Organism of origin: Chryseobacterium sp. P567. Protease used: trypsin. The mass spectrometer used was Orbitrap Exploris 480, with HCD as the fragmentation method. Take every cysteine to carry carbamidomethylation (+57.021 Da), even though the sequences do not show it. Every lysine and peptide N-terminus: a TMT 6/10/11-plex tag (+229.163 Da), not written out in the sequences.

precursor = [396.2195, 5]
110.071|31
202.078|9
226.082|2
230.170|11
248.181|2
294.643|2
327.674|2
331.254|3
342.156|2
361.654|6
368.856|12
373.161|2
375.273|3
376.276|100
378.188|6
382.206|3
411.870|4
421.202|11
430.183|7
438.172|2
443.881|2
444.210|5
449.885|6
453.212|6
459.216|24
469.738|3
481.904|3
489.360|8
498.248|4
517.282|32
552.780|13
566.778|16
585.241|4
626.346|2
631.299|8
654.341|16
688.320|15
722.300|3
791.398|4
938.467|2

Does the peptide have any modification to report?
No, nothing to report.

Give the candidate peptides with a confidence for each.
TADHHFGHENIIK
Posterior probability: 99%

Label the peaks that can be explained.
376.276 y1; 517.282 b3; 110.071 immonium H; 459.216 b10+++; 654.341 b4; 566.778 b8++; 688.320 b10++; 230.170 cleaved tag; 421.202 b9+++; 489.360 y2; 631.299 b9++; 378.188 b8+++; 498.248 b7++; 791.398 b5; 469.738 b6++; 626.346 a4; 938.467 b6; 342.156 internal-HFG; 438.172 internal-GHEN; 327.674 b4++

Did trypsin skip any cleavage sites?
No, none.

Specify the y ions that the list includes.
y1 and y2.

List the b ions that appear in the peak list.
b3, b4, b5, b6, b7, b8, b9 and b10.